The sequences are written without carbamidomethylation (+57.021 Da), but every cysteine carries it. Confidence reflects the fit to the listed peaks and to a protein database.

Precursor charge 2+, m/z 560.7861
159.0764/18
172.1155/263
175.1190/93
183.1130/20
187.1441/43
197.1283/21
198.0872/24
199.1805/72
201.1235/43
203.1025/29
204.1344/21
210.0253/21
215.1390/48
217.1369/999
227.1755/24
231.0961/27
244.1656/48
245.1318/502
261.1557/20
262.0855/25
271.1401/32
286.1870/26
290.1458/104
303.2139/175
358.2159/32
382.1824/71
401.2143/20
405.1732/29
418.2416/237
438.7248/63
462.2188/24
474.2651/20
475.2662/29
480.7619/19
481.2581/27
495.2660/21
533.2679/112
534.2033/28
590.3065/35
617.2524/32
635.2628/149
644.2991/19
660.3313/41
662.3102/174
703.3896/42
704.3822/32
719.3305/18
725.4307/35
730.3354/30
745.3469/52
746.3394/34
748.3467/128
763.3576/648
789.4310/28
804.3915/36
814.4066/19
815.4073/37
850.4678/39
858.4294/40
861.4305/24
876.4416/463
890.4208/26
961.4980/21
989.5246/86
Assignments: 303.2139 = y(2); 418.2416 = y(3); 533.2679 = y(4); 662.3102 = y(5); 763.3576 = y(6); 382.1824 = y(6)^2+; 876.4416 = y(7); 438.7248 = y(7)^2+; 989.5246 = y(8); 495.2660 = y(8)^2+; 245.1318 = b(2); 358.2159 = b(3); 286.1870 = y(2)-NH3; 401.2143 = y(3)-NH3; 644.2991 = y(5)-H2O; 745.3469 = y(6)-H2O; 858.4294 = y(7)-H2O; 217.1369 = a(2); 187.1441 = int IT-CO; 197.1283 = int IT-H2O; 199.1805 = int LI-CO; 203.1025 = int TE-CO; 215.1390 = int IT; 227.1755 = int LI; 231.0961 = int TE
Peptide: MLITEDDRK
Estimated confidence: very strong, 99%
Chemical formula: C46H81N13O17S | Theoretical neutral mass: 1119.5594 Da | Precursor mass error: -1.6 ppm | Intensity explained: 70% | Cleavages seen: 7 of 8 | Residues the ladder does not order: R8-K9

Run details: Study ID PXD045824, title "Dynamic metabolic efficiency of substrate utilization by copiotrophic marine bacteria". Species in the dataset: Alteromonas macleodii and Ruegeria pomeroyi DSS-3. The sample: strain: DSS-3; material: cells; medium: glucose + acetate. Digestion: trypsin. The instrument used was Orbitrap Fusion.